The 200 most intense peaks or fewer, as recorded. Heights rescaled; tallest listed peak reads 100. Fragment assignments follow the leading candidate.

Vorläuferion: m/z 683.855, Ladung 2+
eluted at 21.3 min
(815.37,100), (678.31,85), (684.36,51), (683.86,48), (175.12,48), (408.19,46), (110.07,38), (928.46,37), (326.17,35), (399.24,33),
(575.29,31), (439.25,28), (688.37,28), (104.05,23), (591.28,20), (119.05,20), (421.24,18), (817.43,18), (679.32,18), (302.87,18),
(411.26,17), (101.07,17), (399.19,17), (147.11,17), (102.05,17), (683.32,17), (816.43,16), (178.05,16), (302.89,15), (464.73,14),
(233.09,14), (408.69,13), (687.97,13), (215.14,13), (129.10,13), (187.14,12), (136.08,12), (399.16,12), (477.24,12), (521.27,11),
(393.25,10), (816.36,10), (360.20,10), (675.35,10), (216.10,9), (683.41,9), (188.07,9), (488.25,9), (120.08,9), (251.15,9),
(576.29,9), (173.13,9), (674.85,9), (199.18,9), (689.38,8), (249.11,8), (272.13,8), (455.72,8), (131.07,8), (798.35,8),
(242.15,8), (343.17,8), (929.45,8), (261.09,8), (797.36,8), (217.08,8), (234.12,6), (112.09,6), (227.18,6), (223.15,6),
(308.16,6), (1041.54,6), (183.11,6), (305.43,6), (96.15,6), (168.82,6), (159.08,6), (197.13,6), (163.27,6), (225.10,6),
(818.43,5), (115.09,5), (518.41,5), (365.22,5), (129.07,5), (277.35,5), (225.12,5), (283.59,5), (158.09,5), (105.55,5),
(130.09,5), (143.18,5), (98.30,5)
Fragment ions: y1 (175.12) | y4 (477.24) | y5 (591.28) | y6 (678.31) | y7 (815.37) | y7++ (408.19) | y8 (928.46) | y8++ (464.73) | y9 (1041.54) | y9++ (521.27) | b2 (225.12) | b3 (326.17) | b4 (439.25) | y1-NH3 (158.09) | y7-H2O (797.36) | y7-NH3 (798.35) | y7-H2O++ (399.19) | y8-H2O++ (455.72) | b3-H2O (308.16) | b4-H2O (421.24) | a2 (197.13) | a4 (411.26) | precursor-H2O++ (674.85) | precursor++ (683.86) | int(LT-CO) (187.14) | int(LL-CO) (199.18) | int(LT) (215.14) | int(NT) (216.10) | int(LH-CO) (223.15) | int(HS) (225.10) | int(LL) (227.18) | int(LH) (251.15) | Imm-Q (101.07) | Imm-H (110.07) | Imm-R-NH3 (112.09) | y7++ M+1 (408.69) | precursor-H2O++ M+1 (675.35) | y6 M+1 (679.32) | precursor++ M+1 (684.36) | y8 M+1 (929.45)
First choice: (-17.03)-QLTLLHSNTNSR
Assignment confidence: secure, 99%
Modified residues: cyclisation to pyroglutamate on the N-terminus
Monoisotopic mass: 1365.7001 Da
Share of listed intensity explained: 59%
From protein: Protein prune homolog 2 (Prune2, Q52KR3)
Location: 1090-1101
Species: Mus musculus
Order not shown by the fragments: Q1-L2, T9-S11

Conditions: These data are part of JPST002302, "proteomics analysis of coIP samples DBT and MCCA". Sample source (organism): Mus musculus. Heart lysates in RIPA buffer immunoprecipitated with anti-DBT, anti-MCCA or IgG on protein G beads; tryptic peptides analysed label-free by nanoLC C18 on Q Exactive HF, positive ESI, data-dependent acquisition. Sample conditions: genotype: wild type; treatment: anti-DBT antibody pull-down. Protein digestion was performed with trypsin. Peptides were fragmented with HCD.